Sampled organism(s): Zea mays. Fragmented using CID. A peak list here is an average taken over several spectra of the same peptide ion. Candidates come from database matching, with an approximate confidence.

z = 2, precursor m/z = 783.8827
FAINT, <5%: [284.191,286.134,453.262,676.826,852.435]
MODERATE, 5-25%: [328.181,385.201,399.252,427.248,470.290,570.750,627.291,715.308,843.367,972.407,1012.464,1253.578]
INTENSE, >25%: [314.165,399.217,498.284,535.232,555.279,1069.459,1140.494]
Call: VDVIAPEQC[Carbamidomethyl]PPEGR
Confidence in the match: 0.99
Close rivals: none
Formula: C66H107N19O23S
Backbone bonds with an ion: 8 of 13
Peak identities: {"y9": 1069.459, "b5": 498.284, "y10": 1140.494, "y9 2+": 535.232, "b3": 314.165, "y5": 555.279, "int DVIA": 399.217, "y10 2+": 570.750, "b4": 427.248, "y6": 715.308, "a5": 470.290, "a4": 399.252, "y11 2+": 627.291, "y7": 843.367, "b9": 1012.464, "y8": 972.407, "int DVI": 328.181, "y11": 1253.578, "b8": 852.435, "y12 2+": 676.826, "int VIA": 284.191}